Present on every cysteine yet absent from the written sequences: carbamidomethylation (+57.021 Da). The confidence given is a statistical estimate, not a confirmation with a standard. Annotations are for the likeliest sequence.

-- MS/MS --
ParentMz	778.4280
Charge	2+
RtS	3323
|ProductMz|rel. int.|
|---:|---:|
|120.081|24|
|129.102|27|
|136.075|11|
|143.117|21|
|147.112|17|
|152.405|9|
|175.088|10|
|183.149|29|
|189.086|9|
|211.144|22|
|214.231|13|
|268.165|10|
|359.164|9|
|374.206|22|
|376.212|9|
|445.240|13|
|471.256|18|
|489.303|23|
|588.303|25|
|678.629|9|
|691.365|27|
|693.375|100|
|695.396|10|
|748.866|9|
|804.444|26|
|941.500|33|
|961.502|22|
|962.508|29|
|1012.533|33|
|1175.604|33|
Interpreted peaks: 693.375 [y13++], 941.500 [y9], 1012.533 [y10], 1175.604 [y11], 183.149 [int. IP-CO], 129.102 [y1-H2O], 691.365 [y7], 804.444 [y8], 588.303 [y11++], 489.303 [y5], 211.144 [int. IP], 374.206 [int. PLY], 143.117 [a2], 471.256 [y9++], 147.112 [y1], 136.075 [imm(Y)], 268.165 [b3], 376.212 [y4]
Peptide call: GIPLYAHISDLAGTK
Confidence: 0.99
Molecular formula: C71H114N18O21 | Mass error: +0.5 ppm | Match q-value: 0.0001 | Protein's organism: Aspergillus brasiliensis | Stretches of unproven order: G1-I2, S9-D10, A12-T14

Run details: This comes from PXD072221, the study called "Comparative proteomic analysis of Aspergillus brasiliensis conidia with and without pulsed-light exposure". The sample originates from Aspergillus brasiliensis CBS 101740. Sample details: strain: CBS 101740; material: conidia; treatment: pulsed light; dose: 1.24 J/cm2. Digestion protease: trypsin. Spectrometer: Q Exactive HF.